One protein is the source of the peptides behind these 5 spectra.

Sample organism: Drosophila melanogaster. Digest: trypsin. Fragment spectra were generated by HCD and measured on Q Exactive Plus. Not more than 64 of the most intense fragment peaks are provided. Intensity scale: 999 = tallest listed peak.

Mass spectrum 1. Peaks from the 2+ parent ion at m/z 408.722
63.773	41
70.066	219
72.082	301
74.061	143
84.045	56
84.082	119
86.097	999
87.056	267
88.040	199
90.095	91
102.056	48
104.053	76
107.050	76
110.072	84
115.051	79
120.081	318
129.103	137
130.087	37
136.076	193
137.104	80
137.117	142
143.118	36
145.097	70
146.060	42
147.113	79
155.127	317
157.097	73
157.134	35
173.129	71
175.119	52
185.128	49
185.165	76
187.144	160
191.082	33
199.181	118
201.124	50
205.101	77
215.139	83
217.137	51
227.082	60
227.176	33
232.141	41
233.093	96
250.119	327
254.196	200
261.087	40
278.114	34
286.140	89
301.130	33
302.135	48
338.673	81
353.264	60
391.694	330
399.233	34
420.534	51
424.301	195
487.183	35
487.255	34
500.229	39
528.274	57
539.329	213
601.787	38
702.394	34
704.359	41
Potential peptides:
  NYDAVVK(+8) (confident)
Matched peaks: 155.127 y1; 254.196 y2; 353.264 y3; 424.301 y4; 539.329 y5; 702.394 y6; 278.114 b2; 137.117 y1-H2O; 261.087 b2-NH3; 87.056 a1; 250.119 a2; 286.140 internal DAV; 72.082 V immonium; 88.040 D immonium; 136.076 Y immonium

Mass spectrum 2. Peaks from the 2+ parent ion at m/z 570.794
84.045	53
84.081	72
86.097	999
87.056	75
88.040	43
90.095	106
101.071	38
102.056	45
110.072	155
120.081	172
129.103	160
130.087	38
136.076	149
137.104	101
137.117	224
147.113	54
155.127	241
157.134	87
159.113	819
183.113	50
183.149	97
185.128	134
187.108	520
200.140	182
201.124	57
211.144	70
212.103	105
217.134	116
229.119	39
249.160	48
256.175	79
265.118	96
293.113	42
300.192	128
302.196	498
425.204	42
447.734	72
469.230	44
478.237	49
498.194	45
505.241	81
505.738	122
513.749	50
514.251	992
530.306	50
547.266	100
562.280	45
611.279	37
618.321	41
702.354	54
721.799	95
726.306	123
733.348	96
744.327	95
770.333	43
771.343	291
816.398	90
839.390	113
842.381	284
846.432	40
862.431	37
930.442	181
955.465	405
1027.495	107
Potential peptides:
  IPNNGDLDFK(+8) (confident)
Matched peaks: 155.127 y1; 302.196 y2; 530.306 y4; 702.354 y6; 816.398 y7; 930.442 y8; 1027.495 y9; 514.251 y9++; 211.144 b2; 611.279 b6; 839.390 b8; 137.117 y1-H2O; 505.241 y9-H2O++; 505.738 y9-NH3++; 478.237 b5-H2O; 183.149 a2; 562.280 parent-NH3++; 201.124 internal DL-CO; 212.103 internal PN; 229.119 internal DL; 498.194 internal PNNGD; 86.097 L/I immonium; 87.056 N immonium; 88.040 D immonium; 120.081 F immonium

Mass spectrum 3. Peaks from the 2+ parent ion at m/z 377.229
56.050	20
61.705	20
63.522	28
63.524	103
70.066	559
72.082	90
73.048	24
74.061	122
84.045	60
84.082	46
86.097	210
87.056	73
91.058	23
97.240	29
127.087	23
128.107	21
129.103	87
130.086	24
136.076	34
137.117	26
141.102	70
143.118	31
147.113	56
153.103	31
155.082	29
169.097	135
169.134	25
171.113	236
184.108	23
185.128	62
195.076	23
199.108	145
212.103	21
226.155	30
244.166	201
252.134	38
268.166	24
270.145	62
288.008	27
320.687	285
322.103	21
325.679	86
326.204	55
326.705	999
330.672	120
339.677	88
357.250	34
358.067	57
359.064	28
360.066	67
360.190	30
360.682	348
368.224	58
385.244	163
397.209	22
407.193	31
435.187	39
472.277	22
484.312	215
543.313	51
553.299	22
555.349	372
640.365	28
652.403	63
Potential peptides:
  TPAVTVR(+10) (confident)
Matched peaks: 185.128 y1; 385.244 y3; 484.312 y4; 555.349 y5; 652.403 y6; 326.705 y6++; 199.108 b2; 270.145 b3; 252.134 b3-H2O; 74.061 a1; 171.113 a2; 368.224 parent-H2O++; 141.102 internal PA-CO; 169.097 internal PA; 268.166 internal PAV; 70.066 P immonium; 72.082 V immonium

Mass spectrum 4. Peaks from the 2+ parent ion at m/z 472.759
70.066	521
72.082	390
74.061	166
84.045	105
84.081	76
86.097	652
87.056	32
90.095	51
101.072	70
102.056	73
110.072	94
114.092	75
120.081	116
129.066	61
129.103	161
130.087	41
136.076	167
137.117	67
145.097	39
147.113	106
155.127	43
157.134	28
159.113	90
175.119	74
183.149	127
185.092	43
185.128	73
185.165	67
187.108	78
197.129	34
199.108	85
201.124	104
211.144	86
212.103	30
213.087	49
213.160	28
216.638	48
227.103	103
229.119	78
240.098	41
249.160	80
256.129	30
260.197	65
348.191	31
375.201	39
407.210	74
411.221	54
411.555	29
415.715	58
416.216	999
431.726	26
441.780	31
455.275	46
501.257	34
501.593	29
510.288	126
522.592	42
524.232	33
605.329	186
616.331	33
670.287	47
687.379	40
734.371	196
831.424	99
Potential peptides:
  LPEGTVYR(+10) (confident)
Matched peaks: 185.128 y1; 348.191 y2; 605.329 y5; 734.371 y6; 831.424 y7; 416.216 y7++; 211.144 b2; 407.210 y7-H2O++; 183.149 a2; 199.108 internal PE-CO; 201.124 internal TV; 227.103 internal PE; 70.066 P immonium; 72.082 V immonium; 74.061 T immonium; 84.045 E-H2O immonium; 86.097 L/I immonium; 102.056 E immonium; 136.076 Y immonium

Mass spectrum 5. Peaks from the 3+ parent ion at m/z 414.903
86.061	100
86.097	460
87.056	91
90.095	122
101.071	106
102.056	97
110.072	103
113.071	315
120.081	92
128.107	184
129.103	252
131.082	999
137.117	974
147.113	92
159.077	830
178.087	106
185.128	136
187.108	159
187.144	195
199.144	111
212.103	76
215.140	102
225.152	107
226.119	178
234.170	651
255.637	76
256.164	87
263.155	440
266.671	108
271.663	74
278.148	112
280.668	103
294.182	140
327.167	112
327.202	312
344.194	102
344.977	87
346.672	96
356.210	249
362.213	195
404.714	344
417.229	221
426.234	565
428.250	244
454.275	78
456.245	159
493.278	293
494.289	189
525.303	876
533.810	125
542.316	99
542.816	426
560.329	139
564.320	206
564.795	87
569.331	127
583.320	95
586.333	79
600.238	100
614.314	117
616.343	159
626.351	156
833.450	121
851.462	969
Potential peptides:
  ASPK(+8)PQTPTAAR(+10) (confident)
Matched peaks: 185.128 y1; 256.164 y2; 327.202 y3; 428.250 y4; 525.303 y5; 263.155 y5++; 626.351 y6; 851.462 y8; 426.234 y8++; 494.289 y9++; 542.816 y10++; 362.213 y10+++; 586.333 y11++; 159.077 b2; 833.450 y8-H2O; 417.229 y8-H2O++; 533.810 y10-H2O++; 131.082 a2; 226.119 internal PQ; 234.170 internal PK(+8); 327.167 internal PQT; 560.329 internal PK(+8)PQT; 101.071 Q immonium

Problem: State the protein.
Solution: Nucleosomal histone kinase 1 (ball, Q7KRY6).

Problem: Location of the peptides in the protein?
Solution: NYDAVVK (71-77), LPEGTVYR (155-162), IPNNGDLDFK (337-346), ASPKPQTPTAAR (461-472), TPAVTVR (589-595).

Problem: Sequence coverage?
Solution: Covered: 44 of 599 residues = 7%.